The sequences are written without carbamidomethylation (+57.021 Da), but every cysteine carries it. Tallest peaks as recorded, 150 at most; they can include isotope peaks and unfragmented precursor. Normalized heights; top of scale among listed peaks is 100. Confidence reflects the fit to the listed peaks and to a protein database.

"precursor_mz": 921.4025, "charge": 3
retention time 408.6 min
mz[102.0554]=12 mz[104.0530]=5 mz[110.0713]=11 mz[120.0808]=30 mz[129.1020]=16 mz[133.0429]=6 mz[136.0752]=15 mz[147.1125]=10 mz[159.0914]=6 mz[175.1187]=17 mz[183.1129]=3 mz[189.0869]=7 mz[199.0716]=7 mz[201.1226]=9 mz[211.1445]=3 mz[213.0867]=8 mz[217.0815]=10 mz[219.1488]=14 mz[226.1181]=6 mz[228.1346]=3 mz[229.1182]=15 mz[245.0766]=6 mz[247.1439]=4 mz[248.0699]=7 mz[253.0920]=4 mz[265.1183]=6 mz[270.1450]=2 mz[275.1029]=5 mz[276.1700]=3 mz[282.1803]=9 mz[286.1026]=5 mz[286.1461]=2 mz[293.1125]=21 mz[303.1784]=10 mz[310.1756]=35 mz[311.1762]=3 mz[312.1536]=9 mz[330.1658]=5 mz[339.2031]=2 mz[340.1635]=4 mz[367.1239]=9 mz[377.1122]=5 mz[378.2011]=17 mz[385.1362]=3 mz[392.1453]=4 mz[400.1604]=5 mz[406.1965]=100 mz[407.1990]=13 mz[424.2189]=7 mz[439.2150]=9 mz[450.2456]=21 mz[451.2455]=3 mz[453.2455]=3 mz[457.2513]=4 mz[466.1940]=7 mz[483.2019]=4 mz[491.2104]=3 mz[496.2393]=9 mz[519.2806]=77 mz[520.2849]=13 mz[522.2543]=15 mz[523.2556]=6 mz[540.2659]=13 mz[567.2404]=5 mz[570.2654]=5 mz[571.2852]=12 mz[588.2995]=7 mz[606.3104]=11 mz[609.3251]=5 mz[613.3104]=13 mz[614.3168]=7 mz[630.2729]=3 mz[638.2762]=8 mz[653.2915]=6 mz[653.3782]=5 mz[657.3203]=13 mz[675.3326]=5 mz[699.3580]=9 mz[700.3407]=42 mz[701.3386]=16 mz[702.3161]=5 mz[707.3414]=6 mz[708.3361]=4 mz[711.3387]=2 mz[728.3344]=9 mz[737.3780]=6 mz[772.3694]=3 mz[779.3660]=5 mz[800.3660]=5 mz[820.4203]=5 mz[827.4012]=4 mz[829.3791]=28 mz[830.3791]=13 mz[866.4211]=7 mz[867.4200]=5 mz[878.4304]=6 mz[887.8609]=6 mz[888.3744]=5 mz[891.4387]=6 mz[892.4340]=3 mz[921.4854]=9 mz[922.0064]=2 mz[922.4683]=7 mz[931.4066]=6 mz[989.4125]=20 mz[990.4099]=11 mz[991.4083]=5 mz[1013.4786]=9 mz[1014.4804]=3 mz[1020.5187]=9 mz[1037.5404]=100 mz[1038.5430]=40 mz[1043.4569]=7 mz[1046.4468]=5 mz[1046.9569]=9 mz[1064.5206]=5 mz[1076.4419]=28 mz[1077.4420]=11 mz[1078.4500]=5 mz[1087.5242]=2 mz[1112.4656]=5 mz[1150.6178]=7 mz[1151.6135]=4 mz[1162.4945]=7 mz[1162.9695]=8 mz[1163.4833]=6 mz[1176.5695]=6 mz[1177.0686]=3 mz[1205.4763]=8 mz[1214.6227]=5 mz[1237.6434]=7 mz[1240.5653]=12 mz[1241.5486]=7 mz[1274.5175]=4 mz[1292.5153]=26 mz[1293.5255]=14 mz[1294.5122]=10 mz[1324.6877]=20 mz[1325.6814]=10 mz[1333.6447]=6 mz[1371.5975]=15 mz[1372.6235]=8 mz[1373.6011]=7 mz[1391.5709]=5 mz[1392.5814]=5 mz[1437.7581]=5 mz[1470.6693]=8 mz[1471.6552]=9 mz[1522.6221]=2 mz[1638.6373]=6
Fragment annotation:
102.0554 → E immonium
104.0530 → M immonium
110.0713 → H immonium
120.0808 → F immonium
133.0429 → C(cam) immonium
136.0752 → Y immonium
175.1187 → y1+
183.1129 → a2+
189.0869 → internal SE-CO
199.0716 → internal SE-H2O
201.1226 → internal VE-CO
217.0815 → internal SE
229.1182 → internal VE
248.0699 → internal SC
253.0920 → internal HD
282.1803 → a3+
286.1461 → y2-NH3+
303.1784 → y2+
310.1756 → b3+
311.1762 → b3+ isotope
312.1536 → internal VET-H2O
330.1658 → internal VET
377.1122 → internal ESC
400.1604 → internal FHD
406.1965 → y6-H2O++
439.2150 → b4+
450.2456 → y3+
451.2455 → y3+ isotope
483.2019 → internal HDMV
522.2543 → b5-H2O+
523.2556 → b5-H2O+ isotope
540.2659 → b5+
613.3104 → y4+
614.3168 → y4+ isotope
653.2915 → b6-H2O+
700.3407 → y5+
701.3386 → y5+ isotope
728.3344 → b7+
779.3660 → b14++
829.3791 → y6+
830.3791 → y6+ isotope
887.8609 → y14++
989.4125 → y7+
990.4099 → y7+ isotope
991.4083 → y7+ 2nd isotope
1046.4468 → y17++
1046.9569 → y17++ isotope
1076.4419 → y8+
1077.4420 → y8+ isotope
1078.4500 → y8+ 2nd isotope
1162.4945 → y19++
1205.4763 → y9+
1240.5653 → b11+
1274.5175 → y10-H2O+
1292.5153 → y10+
1293.5255 → y10+ isotope
1371.5975 → b12+
1373.6011 → y11-H2O+
1391.5709 → y11+
1392.5814 → y11+ isotope
1470.6693 → b13+
1522.6221 → y12+
Proposed sequence: [Gln->pyro-Glu]-QVVETMGLFHDMVSESCESYFQR (prob. 99%)
PTMs: cyclisation to pyroglutamate on the N-terminus | Chemical formula: C119H176N30O40S3 | Calculated monoisotopic mass: 2761.1822 Da | Error: +1.2 ppm | Source protein: Dynein axonemal heavy chain 8 (DNAH8, Q96JB1) | Residues the ladder does not order: Q1-V3, L8-F9, H10-D11

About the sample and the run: Sample from Homo sapiens. Sample details: material: ejaculated spermatozoa. Enzyme used for proteolysis: trypsin. Dissociation method: HCD.